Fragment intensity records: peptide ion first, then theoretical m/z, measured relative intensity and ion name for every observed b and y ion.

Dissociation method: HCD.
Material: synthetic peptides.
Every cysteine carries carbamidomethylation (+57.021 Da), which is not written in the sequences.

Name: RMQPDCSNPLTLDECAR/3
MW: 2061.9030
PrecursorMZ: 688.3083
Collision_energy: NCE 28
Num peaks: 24
175.119 3 y1
246.156 1 y2
288.149 1 b2
314.647 3 b5 2+
394.663 3 b6 2+
406.187 8 y3
416.207 34 b3
432.698 1 y7 2+
495.200 15 b8 2+
535.229 20 y4
537.766 31 y9 2+
543.726 16 b9 2+
600.268 2 b10 2+
628.287 15 b5
650.256 46 y5
650.792 11 b11 2+
763.340 42 y6
788.318 10 b6
864.388 100 y7
875.350 11 b7
977.472 13 y8
989.393 94 b8
1074.525 28 y9
1199.530 4 b10

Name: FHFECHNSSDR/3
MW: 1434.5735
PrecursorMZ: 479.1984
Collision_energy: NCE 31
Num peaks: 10
175.119 51 y1
285.135 100 b2
358.160 13 y6 2+
429.671 13 b6 2+
438.175 37 y7 2+
464.210 38 y4
502.696 13 y8 2+
576.230 66 y9 2+
578.253 66 y5
875.342 20 y7

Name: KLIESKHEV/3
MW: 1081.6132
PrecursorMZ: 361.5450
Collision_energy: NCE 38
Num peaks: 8
118.086 36 y1
242.186 11 b2
247.129 8 y2
355.270 8 b3
384.188 100 y3
512.283 12 y4
599.315 16 y5
728.357 20 y6

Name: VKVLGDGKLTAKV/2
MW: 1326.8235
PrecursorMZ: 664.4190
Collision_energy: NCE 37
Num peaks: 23
118.086 2 y1
228.171 100 b2
246.181 34 y2
317.218 12 y3
327.239 77 b3
418.266 16 y4
440.323 7 b4
501.303 9 y10 2+
531.350 13 y5
550.837 5 y11 2+
605.880 6 b12 2+
612.372 5 b6
614.885 20 y12 2+
716.466 27 y7
797.488 4 b8
831.493 7 y8
888.515 58 y9
910.572 4 b9
1001.599 74 y10
1011.620 3 b10
1082.657 12 b11
1100.667 53 y11
1228.762 2 y12

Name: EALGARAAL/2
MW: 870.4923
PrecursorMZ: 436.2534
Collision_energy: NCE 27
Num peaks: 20
132.102 17 y1
201.087 26 b2
203.139 4 y2
274.176 1 y3
279.672 2 y6 2+
314.171 2 b3
335.188 1 b7 2+
336.214 25 y7 2+
370.706 1 b8 2+
371.193 1 b4
371.732 1 y8 2+
430.277 13 y4
442.230 1 b5
501.314 16 y5
558.336 100 y6
598.331 1 b6
669.368 1 b7
671.420 32 y7
740.405 3 b8
742.457 3 y8

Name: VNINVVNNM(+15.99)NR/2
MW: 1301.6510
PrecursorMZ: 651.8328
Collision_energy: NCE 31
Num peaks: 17
175.119 10 y1
214.119 100 b2
289.162 4 y2
327.203 21 b3
436.197 3 y3
441.246 19 b4
488.735 1 y8 2+
540.314 14 b5
545.277 2 y9 2+
550.240 10 y4
639.382 1 b6
664.283 50 y5
763.352 83 y6
862.420 31 y7
976.463 61 y8
1089.547 18 y9
1203.590 2 y10

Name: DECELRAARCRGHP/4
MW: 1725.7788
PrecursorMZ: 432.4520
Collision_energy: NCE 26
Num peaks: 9
116.071 11 y1
245.077 8 b2
360.858 2 y9 3+
398.553 12 y10 3+
427.214 1 y7 2+
441.567 12 y11 3+
494.910 100 y12 3+
537.912 23 b13 3+
537.925 23 y13 3+

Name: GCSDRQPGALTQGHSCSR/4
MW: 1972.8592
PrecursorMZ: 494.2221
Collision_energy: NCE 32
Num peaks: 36
175.119 5 y1
218.059 25 b2
255.110 1 y4 2+
262.151 4 y2
288.613 1 b5 2+
323.640 21 y5 2+
352.151 16 y6 2+
352.643 6 b6 2+
401.169 3 b7 2+
416.180 12 y7 2+
422.182 12 y3
424.203 23 y12 3+
429.680 4 b8 2+
465.198 4 b9 2+
466.704 47 y8 2+
509.214 49 y4
518.923 11 y14 3+
523.246 22 y9 2+
557.266 14 y15 3+
558.764 15 y10 2+
572.264 1 b11 2+
576.219 12 b5
586.276 100 y16 3+
587.275 44 y11 2+
635.802 25 y12 2+
636.294 12 b12 2+
646.273 28 y5
703.294 77 y6
704.278 41 b6
831.353 33 y7
858.352 2 b8
929.389 4 b9
932.400 29 y8
1045.484 5 y9
1116.521 1 y10
1173.543 2 y11

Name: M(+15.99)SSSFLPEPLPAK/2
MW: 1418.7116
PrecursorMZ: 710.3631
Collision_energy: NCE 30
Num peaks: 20
147.113 8 y1
218.150 3 y2
235.075 31 b2
315.203 42 y3
322.107 7 b3
376.221 1 y7 2+
409.139 3 b4
428.287 3 y4
525.340 28 y5
556.207 5 b5
654.382 3 y6
669.291 4 b6
751.435 100 y7
864.519 28 y8
895.387 1 b8
1011.587 17 y9
1098.619 28 y10
1105.523 3 b10
1185.651 16 y11
1272.683 6 y12

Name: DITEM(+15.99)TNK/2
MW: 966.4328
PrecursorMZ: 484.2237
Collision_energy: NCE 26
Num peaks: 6
147.113 6 y1
229.118 21 b2
370.168 12 y6 2+
509.239 10 y4
638.281 14 y5
739.329 100 y6

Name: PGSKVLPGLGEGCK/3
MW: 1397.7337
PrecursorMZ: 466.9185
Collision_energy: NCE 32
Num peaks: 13
147.113 100 y1
155.081 28 b2
307.143 41 y2
364.165 33 y3
370.208 26 b4
409.197 82 y8 2+
469.277 13 b5
550.229 65 y5
582.361 22 b6
663.313 21 y6
720.334 55 y7
736.435 19 b8
817.387 72 y8

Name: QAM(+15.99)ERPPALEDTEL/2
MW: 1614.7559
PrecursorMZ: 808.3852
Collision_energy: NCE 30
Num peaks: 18
132.102 31 y1
200.103 65 b2
261.145 34 y2
362.192 26 y3
606.262 18 y5
627.793 27 b11 2+
632.282 91 b5
678.317 47 b12 2+
742.838 22 b13 2+
790.383 36 y7
897.425 61 b8
984.488 84 y9
1010.509 89 b9
1139.551 100 b10
1140.589 65 y10
1254.578 79 b11
1355.626 46 b12
1416.667 22 y12